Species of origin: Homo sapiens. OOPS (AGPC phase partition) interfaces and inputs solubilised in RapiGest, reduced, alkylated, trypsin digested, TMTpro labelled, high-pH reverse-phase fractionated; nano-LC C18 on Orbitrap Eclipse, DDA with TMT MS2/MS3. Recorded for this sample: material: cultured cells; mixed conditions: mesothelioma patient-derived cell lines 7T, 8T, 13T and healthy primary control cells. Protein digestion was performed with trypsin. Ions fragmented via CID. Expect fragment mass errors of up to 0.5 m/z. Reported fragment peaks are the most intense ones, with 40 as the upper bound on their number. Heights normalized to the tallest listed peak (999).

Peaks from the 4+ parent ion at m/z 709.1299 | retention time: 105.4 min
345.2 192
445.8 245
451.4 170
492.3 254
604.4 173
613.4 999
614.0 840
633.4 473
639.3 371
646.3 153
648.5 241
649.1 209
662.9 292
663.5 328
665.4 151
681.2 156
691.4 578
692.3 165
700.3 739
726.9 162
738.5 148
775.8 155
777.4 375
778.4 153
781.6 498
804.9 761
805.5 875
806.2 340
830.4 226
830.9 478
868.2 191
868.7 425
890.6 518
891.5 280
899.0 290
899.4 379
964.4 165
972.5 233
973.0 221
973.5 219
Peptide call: (tmtpro)-VIMELFDNDQVGK(tmtpro)DEFLGR (99%)
PTMs: a TMTpro tag on the N-terminus and a TMTpro tag on K13; Formula: C114[13C]14H203N27[15N]4O38S; Monoisotopic mass: 2832.4977 Da; Error: -2.5 ppm; Share of listed intensity explained: 39%; Cleavages seen: 9 of 18; From protein: Myoferlin (MYOF, Q9NZM1); Position in protein: 1211-1229; Species: Homo sapiens; Measured neutral mass: 2832.490 Da; Order not fixed by the main ion series: V1-M3, D7-D9, G12-E15, L17-R19
Explained peaks:
613.4	y8++
804.9	b11++
691.4	b9++
890.6	b5+
899.4	y13++
777.4	b4+
662.9	y9++
891.5	b5+ isotope
492.3	y4+
648.5	b3+
972.5	y14++
345.2	y3+
726.9	y10++
778.4	b4+ isotope